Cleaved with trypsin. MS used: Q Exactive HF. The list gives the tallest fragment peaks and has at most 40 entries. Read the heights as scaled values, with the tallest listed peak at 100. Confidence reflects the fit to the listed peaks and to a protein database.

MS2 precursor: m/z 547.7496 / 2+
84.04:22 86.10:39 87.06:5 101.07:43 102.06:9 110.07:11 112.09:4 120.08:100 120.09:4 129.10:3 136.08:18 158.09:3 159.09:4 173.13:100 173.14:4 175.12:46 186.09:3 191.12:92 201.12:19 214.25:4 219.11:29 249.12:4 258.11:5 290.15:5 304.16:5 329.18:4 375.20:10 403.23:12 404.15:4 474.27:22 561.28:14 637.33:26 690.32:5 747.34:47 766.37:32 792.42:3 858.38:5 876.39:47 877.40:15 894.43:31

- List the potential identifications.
  1) AFEGEWAER (prob. 0.99)

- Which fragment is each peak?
  175.12	y1
304.16	y2
375.20	y3
561.28	y4
690.32	y5
747.34	y6
876.39	y7
219.11	b2
158.09	y1-NH3
858.38	y7-H2O
191.12	a2
84.04	imm. E-H2O
102.06	imm. E
112.09	imm. R-NH3
120.08	imm. F
159.09	imm. W
Probable second peptide in the scan: SLQEYALDR, 2+, precursor 547.78. Ions: b2 201.12, y2 290.15, b3 329.18, y3 403.23, y4 474.27, y5 637.33, y6 766.37, y7 894.43